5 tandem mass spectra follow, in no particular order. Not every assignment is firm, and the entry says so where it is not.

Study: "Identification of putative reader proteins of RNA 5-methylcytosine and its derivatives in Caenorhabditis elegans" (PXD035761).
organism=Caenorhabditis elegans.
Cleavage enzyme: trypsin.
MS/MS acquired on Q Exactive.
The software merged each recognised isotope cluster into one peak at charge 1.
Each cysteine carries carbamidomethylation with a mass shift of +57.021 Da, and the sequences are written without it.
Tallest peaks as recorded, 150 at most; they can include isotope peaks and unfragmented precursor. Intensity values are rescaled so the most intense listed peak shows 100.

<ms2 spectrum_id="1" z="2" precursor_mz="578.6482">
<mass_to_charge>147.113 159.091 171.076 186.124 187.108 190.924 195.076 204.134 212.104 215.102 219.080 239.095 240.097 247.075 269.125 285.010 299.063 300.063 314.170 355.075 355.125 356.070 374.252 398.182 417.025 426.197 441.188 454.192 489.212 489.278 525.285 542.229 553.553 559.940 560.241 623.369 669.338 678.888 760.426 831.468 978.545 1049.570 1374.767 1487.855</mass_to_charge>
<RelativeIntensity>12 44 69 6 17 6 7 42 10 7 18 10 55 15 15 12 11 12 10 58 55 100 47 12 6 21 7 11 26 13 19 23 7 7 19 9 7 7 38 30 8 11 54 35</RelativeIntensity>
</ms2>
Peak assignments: none
Candidate: unidentified

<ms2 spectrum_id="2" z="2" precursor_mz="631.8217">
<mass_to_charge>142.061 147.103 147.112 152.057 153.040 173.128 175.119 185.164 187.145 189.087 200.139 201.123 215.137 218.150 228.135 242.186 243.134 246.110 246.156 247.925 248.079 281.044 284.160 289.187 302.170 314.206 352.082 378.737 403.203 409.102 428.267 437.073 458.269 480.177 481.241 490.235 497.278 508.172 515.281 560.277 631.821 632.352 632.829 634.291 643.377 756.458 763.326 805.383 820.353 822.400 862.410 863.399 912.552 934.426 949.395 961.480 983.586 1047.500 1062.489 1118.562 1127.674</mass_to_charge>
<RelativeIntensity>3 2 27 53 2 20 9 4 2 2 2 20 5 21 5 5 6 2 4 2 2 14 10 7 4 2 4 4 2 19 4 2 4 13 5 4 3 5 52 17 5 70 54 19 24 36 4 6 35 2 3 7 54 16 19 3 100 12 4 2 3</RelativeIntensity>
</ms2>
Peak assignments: none
Candidate: unknown

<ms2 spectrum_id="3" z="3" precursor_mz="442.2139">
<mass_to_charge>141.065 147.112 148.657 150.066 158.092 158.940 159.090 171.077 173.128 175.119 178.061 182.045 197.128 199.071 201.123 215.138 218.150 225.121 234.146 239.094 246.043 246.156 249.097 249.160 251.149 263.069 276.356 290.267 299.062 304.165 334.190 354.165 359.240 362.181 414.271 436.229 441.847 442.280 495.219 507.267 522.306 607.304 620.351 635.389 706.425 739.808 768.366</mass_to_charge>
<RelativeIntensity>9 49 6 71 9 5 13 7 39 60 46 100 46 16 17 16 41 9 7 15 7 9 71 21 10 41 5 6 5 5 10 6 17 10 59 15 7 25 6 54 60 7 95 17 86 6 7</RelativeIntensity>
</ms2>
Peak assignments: none
Candidate: unidentified

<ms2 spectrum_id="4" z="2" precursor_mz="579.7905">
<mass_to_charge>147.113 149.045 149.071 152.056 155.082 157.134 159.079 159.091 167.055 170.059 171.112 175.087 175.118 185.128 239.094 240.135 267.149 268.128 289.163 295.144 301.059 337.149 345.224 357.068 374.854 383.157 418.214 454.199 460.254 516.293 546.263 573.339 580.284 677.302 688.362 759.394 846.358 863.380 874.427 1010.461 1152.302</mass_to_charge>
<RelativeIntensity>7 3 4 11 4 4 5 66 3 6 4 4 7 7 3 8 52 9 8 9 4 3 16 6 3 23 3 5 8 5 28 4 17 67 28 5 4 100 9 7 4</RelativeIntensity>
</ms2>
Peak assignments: none
Candidate: no reliable match

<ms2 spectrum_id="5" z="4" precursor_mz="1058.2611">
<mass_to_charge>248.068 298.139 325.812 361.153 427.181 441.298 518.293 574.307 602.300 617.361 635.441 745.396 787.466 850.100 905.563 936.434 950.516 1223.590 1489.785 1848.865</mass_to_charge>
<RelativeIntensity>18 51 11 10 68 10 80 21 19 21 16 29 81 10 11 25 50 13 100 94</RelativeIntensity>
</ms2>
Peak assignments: none
Candidate: no reliable match